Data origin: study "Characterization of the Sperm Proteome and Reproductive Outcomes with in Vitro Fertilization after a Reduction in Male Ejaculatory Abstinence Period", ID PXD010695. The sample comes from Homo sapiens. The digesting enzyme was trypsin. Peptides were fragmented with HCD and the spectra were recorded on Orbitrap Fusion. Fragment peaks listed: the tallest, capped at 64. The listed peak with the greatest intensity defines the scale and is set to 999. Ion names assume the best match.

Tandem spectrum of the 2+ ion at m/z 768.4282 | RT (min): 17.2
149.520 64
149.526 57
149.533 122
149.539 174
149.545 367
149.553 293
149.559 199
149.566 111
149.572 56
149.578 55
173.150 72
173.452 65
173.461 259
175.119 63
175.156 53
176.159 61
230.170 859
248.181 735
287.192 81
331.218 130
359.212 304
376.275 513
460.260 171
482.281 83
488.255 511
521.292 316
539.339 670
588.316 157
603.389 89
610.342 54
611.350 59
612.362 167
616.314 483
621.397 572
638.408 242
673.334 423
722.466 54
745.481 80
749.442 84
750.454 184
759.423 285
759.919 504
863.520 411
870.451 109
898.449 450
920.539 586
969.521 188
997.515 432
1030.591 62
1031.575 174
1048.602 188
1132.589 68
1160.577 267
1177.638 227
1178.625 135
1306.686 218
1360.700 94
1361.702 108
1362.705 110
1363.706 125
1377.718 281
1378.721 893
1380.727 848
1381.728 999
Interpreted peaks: 230.170 whole tag; 539.339 y2; 920.539 y6; 376.275 y1; 488.255 b2; 759.919 precursor-NH3(2+); 616.314 b3; 898.449 b6; 997.515 b7; 673.334 b4; 863.520 y5; 359.212 b1; 759.423 precursor-H2O(2+); 1160.577 b8; 638.408 y3; 1177.638 y8; 1048.602 y7; 969.521 a7; 1031.575 y7-NH3; 460.260 a2; 588.316 a3; 331.218 a1; 870.451 a6; 749.442 y4-NH3; 1132.589 a8
Candidates:
  [TMT6plex]-EEQGPQVYK[TMT6plex] [99%]
PTMs: a TMT 6/10/11-plex tag on the N-terminus and a TMT 6/10/11-plex tag on K9 | Molecular formula: C63[13C]8H112N14[15N]2O21 | Theoretical neutral mass: 1534.8397 Da | Cleavages seen: 7 of 8 | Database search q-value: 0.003 | Organism: Homo sapiens